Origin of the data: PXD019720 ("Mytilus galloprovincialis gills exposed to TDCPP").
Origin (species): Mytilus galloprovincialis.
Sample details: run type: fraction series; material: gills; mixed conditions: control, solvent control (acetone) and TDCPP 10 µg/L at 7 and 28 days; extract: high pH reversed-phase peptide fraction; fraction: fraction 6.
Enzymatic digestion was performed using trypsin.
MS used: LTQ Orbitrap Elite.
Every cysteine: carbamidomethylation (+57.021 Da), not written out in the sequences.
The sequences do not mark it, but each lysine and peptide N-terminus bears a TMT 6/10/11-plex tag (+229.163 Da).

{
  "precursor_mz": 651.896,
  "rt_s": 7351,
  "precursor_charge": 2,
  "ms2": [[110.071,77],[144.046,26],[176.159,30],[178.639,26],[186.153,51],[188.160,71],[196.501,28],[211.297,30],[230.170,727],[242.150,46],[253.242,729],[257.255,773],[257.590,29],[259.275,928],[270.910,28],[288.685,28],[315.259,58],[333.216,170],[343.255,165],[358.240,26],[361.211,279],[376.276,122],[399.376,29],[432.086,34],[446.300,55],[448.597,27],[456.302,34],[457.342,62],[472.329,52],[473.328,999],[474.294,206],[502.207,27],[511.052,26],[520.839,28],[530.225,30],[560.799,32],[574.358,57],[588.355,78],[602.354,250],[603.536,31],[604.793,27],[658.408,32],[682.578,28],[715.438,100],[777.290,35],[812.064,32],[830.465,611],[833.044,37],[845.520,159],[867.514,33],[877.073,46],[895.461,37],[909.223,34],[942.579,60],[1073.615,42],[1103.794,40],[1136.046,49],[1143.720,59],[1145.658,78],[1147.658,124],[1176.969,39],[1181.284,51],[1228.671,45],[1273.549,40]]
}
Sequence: MLQLDPK
Assignment confidence: 0.98
Chemical formula: C53[13C]8H105N11[15N]2O15S
Monoisotopic mass: 1301.7783 Da
Matched intensity: 45%
Backbone bonds with an ion: 6 of 6
Protein match: Calcium/calmodulin-dependent protein kinase type IV (MGAL_10B034650, A0A8B6F0Y2)
Position in protein: 256-262
Precursor neutral mass: 1301.777 Da
Residues whose order the peaks leave open: none
Peak annotations:
473.328 → y2
230.170 → whole tag
830.465 → b5
361.211 → b1
602.354 → b3
474.294 → b2
333.216 → a1
376.276 → y1
715.438 → b4
588.355 → y3
942.579 → y6
574.358 → a3
446.300 → a2
456.302 → y2-NH3